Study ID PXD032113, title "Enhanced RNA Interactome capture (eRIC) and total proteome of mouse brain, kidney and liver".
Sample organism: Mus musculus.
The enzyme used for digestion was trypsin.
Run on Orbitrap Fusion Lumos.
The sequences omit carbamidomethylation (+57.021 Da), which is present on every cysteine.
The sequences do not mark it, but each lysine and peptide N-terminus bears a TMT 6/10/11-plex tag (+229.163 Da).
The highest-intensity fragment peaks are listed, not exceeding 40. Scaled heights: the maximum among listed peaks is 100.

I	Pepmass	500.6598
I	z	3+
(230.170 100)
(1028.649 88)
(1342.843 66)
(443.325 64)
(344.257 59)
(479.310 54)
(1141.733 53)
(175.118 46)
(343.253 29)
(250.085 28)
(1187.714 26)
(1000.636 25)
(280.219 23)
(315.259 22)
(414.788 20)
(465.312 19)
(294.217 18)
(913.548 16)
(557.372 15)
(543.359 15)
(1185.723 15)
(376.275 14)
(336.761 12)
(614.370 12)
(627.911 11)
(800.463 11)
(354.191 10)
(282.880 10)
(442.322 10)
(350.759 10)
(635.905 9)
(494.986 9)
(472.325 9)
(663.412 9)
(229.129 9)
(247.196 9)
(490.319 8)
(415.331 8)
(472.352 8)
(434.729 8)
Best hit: KLQEALIAR [0.99]
Mods: only the fixed ones
Calculated monoisotopic mass: 1498.9601 Da
Precursor mass error: -1.7 ppm
Cleavages seen: 8 of 8
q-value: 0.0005
Source protein: Golgb1 protein (Golgb1, B2RWW2)
Measured neutral mass: 1498.958 Da
Residues the ladder does not order: none
Fragment assignments: {"230.17": "cleaved tag", "1028.65": "b5+", "479.31": "b4++", "1141.73": "b6+", "175.12": "y1+", "414.79": "b3++", "294.22": "b1++", "913.55": "y8+", "543.36": "y5+", "627.91": "b7++", "800.46": "y7+", "350.76": "b2++", "494.99": "precursor-NH3+++", "472.33": "y4+", "229.13": "y2-NH3+"}